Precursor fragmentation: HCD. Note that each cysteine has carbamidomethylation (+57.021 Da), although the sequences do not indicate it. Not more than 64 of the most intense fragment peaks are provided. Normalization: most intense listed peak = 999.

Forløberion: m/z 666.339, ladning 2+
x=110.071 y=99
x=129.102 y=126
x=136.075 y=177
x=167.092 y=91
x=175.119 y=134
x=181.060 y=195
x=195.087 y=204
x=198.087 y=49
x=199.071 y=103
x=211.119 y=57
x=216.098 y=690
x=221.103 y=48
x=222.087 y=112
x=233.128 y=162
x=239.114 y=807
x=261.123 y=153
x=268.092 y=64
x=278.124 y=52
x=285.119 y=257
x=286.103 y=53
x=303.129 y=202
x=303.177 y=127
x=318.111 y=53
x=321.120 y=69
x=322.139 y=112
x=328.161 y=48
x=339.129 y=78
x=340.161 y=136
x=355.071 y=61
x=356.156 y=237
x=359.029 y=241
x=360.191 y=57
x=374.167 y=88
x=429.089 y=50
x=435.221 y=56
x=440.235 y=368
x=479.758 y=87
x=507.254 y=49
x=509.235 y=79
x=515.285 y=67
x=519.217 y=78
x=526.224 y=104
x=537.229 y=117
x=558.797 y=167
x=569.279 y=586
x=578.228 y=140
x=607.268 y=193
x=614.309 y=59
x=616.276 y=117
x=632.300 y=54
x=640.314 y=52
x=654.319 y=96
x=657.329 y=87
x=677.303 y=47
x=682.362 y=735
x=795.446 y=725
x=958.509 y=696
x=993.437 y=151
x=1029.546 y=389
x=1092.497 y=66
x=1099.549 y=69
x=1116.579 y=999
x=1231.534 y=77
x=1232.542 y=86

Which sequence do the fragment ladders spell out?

Given a precursor m/z of 666.339 and a charge of 2+, the neutral mass equals 1330.663 Da.

y series | from C-terminus | start H2O + H+ (19.018):
y1 175.119: +156.101 = R
y2 303.177: +128.058 = Q
y3 440.235: +137.058 = H
y4 569.279: +129.044 = E
y5 682.362: +113.083 = L/I
y6 795.446: +113.084 = L/I
y7 958.509: +163.063 = Y
y8 1029.546: +71.037 = A
y9 1116.579: +87.033 = S
Taking the last y ion from MH+ leaves 215.09 = a gap that may be N + T, or Q + S (this step gives no order)

Series: b; read from: N-terminus; start: a proton (1.007):
b2 216.098: +215.091 = a gap that may be N + T, or Q + S (this step gives no order)
b3 303.129: +87.031 = S
b4 374.167: +71.038 = A
b5 537.229: +163.062 = Y

Putting the steps together: (215.091 Da)SAYLLEHQR. This is not a full sequence. I and L are not distinguished.

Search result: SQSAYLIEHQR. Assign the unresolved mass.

215.091 = SQ (calculated 215.091)
Calculated mass 1330.663 Da; observed 1330.663 Da.

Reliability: high
Fragment ions: H immonium at 110.07 | Y immonium at 136.08 | y1 at 175.12 | b2-H2O at 198.09 | b2-NH3 at 199.07 | b2 at 216.10 | b3-H2O at 285.12 | b3-NH3 at 286.10 | b3 at 303.13 | y2 at 303.18 | int(SAY) at 322.14 | b4-H2O at 356.16 | b4 at 374.17 | int(SAYL) at 435.22 | y3 at 440.24 | y7^2 at 479.76 | a5 at 509.24 | b5-H2O at 519.22 | b5 at 537.23 | y9^2 at 558.80 | y4 at 569.28 | y10-NH3^2 at 614.31 | b6-H2O at 632.30 | prec-H2O^2 at 657.33 | y5 at 682.36 | y6 at 795.45 | y7 at 958.51 | y8 at 1029.55 | y9-NH3 at 1099.55 | y9 at 1116.58